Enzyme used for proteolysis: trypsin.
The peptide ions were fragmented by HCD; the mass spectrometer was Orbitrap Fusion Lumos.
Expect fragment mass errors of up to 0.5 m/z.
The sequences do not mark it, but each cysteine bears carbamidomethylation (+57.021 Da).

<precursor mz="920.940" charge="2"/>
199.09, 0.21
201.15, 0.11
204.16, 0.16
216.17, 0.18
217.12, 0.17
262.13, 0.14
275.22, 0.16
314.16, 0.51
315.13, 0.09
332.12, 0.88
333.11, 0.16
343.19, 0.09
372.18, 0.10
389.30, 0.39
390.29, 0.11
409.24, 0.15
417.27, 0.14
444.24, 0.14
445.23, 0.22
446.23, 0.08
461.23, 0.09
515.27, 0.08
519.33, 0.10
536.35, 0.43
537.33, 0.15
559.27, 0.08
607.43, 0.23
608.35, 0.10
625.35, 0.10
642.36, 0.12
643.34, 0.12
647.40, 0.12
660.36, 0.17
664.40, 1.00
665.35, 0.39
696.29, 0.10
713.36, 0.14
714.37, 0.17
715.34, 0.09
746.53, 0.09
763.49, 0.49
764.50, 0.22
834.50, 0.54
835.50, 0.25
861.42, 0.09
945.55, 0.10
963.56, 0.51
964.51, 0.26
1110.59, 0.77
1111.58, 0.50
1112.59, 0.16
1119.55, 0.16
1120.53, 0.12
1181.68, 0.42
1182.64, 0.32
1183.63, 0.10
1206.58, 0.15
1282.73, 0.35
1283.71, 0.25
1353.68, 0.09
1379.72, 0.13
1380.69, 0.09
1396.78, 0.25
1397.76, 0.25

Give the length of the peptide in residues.
Residue count: 18.

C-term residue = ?
K, that is, lysine.

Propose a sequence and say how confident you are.
- DTDLNTAFEAVGAFNAGK - firm

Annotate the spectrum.
199.09 = b2-H2O; 204.16 = y2; 217.12 = b2; 275.22 = y3; 314.16 = b3-H2O; 332.12 = b3; 389.30 = y4; 390.29 = y4 iso1; 417.27 = a4; 445.23 = b4; 446.23 = b4 iso1; 519.33 = y5-NH3; 536.35 = y5; 537.33 = y5 iso1; 559.27 = b5; 607.43 = y6; 608.35 = y6 iso1; 642.36 = b6-H2O; 643.34 = b6-NH3; 647.40 = y7-NH3; 660.36 = b6; 664.40 = y7; 665.35 = y7 iso1; 713.36 = b7-H2O; 714.37 = b7-NH3; 715.34 = b7-NH3 iso1; 746.53 = y8-NH3 or y15-H2O^2; 763.49 = y8; 764.50 = y8 iso1; 834.50 = y9; 835.50 = y9 iso1; 861.42 = b8-NH3; 945.55 = y10-H2O; 963.56 = y10; 964.51 = y10 iso1; 1110.59 = y11; 1111.58 = y11 iso1; 1181.68 = y12; 1182.64 = y12 iso1; 1206.58 = a12; 1282.73 = y13; 1283.71 = y13 iso1; 1379.72 = y14-NH3; 1380.69 = y14-NH3 iso1; 1396.78 = y14; 1397.76 = y14 iso1

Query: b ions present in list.
b2, b3, b4, b5 and b6.

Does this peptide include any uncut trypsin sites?
Missed cleavages: none.